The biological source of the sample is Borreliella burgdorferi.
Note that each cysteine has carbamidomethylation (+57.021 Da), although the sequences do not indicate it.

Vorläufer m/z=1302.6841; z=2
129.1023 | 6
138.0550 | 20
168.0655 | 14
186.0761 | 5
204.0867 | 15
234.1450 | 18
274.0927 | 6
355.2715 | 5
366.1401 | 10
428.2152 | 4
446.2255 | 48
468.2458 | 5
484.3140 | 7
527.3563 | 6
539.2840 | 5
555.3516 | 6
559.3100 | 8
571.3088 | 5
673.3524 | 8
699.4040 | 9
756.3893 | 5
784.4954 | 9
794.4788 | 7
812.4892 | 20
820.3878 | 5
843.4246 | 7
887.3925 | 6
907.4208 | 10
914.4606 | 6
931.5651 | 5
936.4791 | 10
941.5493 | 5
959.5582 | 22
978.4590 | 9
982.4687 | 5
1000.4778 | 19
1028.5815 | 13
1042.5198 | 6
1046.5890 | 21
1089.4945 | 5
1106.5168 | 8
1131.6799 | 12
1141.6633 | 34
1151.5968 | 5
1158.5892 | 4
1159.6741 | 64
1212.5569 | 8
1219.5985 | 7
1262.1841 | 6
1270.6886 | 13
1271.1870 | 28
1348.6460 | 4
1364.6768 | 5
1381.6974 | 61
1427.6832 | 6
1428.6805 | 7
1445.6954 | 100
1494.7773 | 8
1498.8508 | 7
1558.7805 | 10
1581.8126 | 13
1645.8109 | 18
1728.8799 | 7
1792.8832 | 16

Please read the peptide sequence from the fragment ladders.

Precursor neutral mass is 2603.354 Da (m/z 1302.6841, charge state 2+).

y ladder, read from the C-terminal end, beginning with water plus a proton (19.018):
y2 234.1450: +215.1272 = a gap that may be K + S (this step gives no order)
y4 446.2255: +212.0805 = a gap that may be D + P (this step gives no order)
y5 559.3100: +113.0845 = L/I
y6 673.3524: +114.0424 = N
y7 820.3878: +147.0354 = M(+15.99)
y8 907.4208: +87.0330 = S
y9 978.4590: +71.0382 = A
y10 1106.5168: +128.0578 = Q
y11 1219.5985: +113.0817 = L/I
y12 1348.6460: +129.0475 = E
y13 1445.6954: +97.0494 = P
y14 1558.7805: +113.0851 = L/I
y15 1645.8109: +87.0304 = S
y16 1792.8832: +147.0723 = F
Last y -> MH+ (whole peptide): 811.48 = an unresolved gap

The b series goes from the N-terminus, and its starting value is a proton (1.007):
b 355.2715: +354.2642 = an unresolved gap
b 484.3140: +129.0425 = E
b 555.3516: +71.0376 = A
b 699.4040: +144.0524 = a gap that may be G + S (this step gives no order)
b 812.4892: +113.0852 = L/I
b 959.5582: +147.0690 = F
b 1046.5890: +87.0308 = S
b 1159.6741: +113.0851 = L/I
b 1498.8508: +339.1767 = an unresolved gap

Reading, N- to C-terminus: [354.2642]EA[144.0524]LFSLPELQASM[+15.9949]NL[212.0805][215.1272] (unresolved stretches are given as masses). Each L may be isoleucine.

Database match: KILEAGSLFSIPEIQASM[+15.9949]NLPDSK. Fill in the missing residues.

354.2642 Da is KIL, whose residues add up to 354.263.
144.0524 Da is GS, whose residues add up to 144.053.
212.0805 Da is PD, whose residues add up to 212.080.
215.1272 Da is SK, whose residues add up to 215.127.
Peptide mass: 2603.352 Da (calculated).

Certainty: 0.99
Fragment matches: [(234.15, "y2"), (446.23, "y4"), (559.31, "y5"), (673.35, "y6"), (820.39, "y7"), (907.42, "y8"), (978.46, "y9"), (1106.52, "y10"), (1219.60, "y11"), (1348.65, "y12"), (1445.70, "y13"), (1558.78, "y14"), (1645.81, "y15"), (1792.88, "y16"), (355.27, "b3"), (484.31, "b4"), (555.35, "b5"), (699.40, "b7"), (812.49, "b8"), (959.56, "b9"), (1046.59, "b10"), (1159.67, "b11"), (1498.85, "b14"), (129.10, "y1-H2O"), (428.22, "y4-H2O"), (756.39, "y7-CH4SO"), (843.42, "y8-CH4SO"), (914.46, "y9-CH4SO"), (1042.52, "y10-CH4SO"), (1089.49, "y10-NH3"), (1381.70, "y13-CH4SO"), (1427.68, "y13-H2O"), (1428.68, "y13-NH3"), (1494.78, "y14-CH4SO"), (1581.81, "y15-CH4SO"), (1728.88, "y16-CH4SO"), (794.48, "b8-H2O"), (941.55, "b9-H2O"), (1028.58, "b10-H2O"), (1141.66, "b11-H2O"), (527.36, "a5"), (784.50, "a8"), (931.57, "a9"), (1131.68, "a11"), (1270.69, "prec-CH4SO^2"), (468.25, "int. PEIQ"), (539.28, "int. PEIQA"), (1271.19, "prec-CH4SO^2 iso1")]